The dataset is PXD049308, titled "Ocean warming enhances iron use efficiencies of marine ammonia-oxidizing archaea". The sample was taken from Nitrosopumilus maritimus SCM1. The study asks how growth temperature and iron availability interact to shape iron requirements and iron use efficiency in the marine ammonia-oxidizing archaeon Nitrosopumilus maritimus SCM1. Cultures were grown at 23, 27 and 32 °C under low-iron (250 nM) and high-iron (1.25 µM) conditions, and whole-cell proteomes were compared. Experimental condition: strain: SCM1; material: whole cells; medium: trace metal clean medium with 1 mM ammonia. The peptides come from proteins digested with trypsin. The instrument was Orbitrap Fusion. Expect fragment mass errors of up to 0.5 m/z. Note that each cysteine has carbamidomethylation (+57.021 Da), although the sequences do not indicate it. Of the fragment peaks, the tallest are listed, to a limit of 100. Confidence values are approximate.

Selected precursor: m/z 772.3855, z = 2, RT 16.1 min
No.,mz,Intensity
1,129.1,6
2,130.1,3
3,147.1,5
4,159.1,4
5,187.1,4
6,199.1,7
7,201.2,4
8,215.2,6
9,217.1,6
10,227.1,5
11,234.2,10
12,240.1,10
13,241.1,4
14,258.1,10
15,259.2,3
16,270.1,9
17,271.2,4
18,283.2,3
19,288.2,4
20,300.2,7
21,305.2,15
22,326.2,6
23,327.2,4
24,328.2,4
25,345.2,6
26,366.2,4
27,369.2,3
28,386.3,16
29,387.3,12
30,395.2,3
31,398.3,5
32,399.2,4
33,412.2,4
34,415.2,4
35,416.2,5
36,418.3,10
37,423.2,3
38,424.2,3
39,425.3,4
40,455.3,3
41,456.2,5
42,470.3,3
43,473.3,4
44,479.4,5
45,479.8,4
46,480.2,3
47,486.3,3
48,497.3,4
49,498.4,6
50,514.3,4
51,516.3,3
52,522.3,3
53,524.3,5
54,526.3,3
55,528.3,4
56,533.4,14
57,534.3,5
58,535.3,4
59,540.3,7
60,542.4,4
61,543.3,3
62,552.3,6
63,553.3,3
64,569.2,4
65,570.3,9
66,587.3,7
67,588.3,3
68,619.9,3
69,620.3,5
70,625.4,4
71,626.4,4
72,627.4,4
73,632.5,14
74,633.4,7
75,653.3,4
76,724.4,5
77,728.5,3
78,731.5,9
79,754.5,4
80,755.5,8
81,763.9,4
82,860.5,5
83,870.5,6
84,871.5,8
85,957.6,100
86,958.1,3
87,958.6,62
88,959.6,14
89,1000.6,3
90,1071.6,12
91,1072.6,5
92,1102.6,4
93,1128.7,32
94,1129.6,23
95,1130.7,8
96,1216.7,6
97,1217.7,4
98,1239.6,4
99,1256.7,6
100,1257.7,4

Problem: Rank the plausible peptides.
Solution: ASEQGNPEVVDLASK (0.99)

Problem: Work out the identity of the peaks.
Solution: 147.1 [y1], 234.2 [y2], 305.2 [y3], 418.3 [y4], 533.4 [y5], 632.5 [y6], 731.5 [y7], 860.5 [y8], 957.6 [y9], 1071.6 [y10], 1128.7 [y11], 1256.7 [y12], 159.1 [b2], 416.2 [b4], 473.3 [b5], 587.3 [b6], 516.3 [y5-17], 270.1 [b3-18], 398.3 [b4-18], 455.3 [b5-18], 456.2 [b5-17], 569.2 [b6-18], 570.3 [b6-17], 534.3 [y5 13C], 588.3 [b6 13C], 633.4 [y6 13C], 1072.6 [y10 13C], 1129.6 [y11 13C], 1257.7 [y12 13C]

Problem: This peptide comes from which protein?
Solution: Glutamyl-tRNA reductase (hemA, A9A1Z3), residues 396 to 410.